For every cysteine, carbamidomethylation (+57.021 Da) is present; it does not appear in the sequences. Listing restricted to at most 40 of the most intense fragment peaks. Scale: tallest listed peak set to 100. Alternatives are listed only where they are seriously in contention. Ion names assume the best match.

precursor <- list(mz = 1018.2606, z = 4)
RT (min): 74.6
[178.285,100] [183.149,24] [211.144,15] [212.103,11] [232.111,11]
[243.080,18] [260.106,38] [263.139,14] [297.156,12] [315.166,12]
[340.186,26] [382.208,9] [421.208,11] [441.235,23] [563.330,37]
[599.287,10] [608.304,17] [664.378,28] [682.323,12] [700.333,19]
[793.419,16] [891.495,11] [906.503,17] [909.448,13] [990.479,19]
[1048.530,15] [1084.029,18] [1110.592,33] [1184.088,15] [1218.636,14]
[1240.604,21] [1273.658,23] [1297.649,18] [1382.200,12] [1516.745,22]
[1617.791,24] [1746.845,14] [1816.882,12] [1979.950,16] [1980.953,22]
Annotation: y4 at 563.330 | y5 at 664.378 | y6 at 793.419 | y7 at 906.503 | y9 at 1110.592 | y10 at 1273.658 | y12 at 1516.745 | y13 at 1617.791 | y15 at 1816.882 | y16 at 1979.950 | y16^2 at 990.479 | y21^2 at 1240.604 | y24^2 at 1382.200 | b2 at 260.106 | b5 at 599.287 | b6 at 700.333 | b6-18 at 682.323 | a2 at 232.111 | internal PI-28 at 183.149 | internal PI at 211.144 | internal PN at 212.103 | internal VY at 263.139 | internal INS-18 at 297.156 | internal INS at 315.166 | internal PIE at 340.186 | internal GPNI at 382.208 | internal SVYA at 421.208 | internal PIET at 441.235 | internal PEGPNI at 608.304 | y16 M+1 at 1980.953
Call: VCPIETPEGPNIGLINSLSVYAQTNEYGFLETPYRK 90%
Chemical formula: C183H281N45O58S; Organism: Escherichia coli; Order taken from the database: V1-C2, P3-E5, P7-I12, G13-I15, N16-V20, A22-Q23, N25-E26, G28-F29, P33-K36

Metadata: Sample species: Escherichia coli. The study develops and validates false-discovery-rate estimation for protein-protein interactions identified by crosslinking mass spectrometry in E. coli. In this dataset, complexes affinity-purified from E. coli K12 strains with endogenously SPA-tagged RpoB, NusG or YacL were crosslinked with the photoactivatable crosslinker sulfo-SDA. Crosslinked peptides were separated by size exclusion and acquired per fraction in duplicate injections to map the binding site of YacL on RNA polymerase. Sample conditions: run type: fraction series; strain: K12; material: affinity pull-down eluate from cell lysate; genotype: SPA-tagged nusG; treatment: anti-FLAG pull-down, bait NusG; extract: sulfo-SDA crosslinked tryptic peptides, peptide size exclusion fraction; fraction: SEC fraction 06. Cleaved with trypsin. The measurements were made on Orbitrap Fusion Lumos.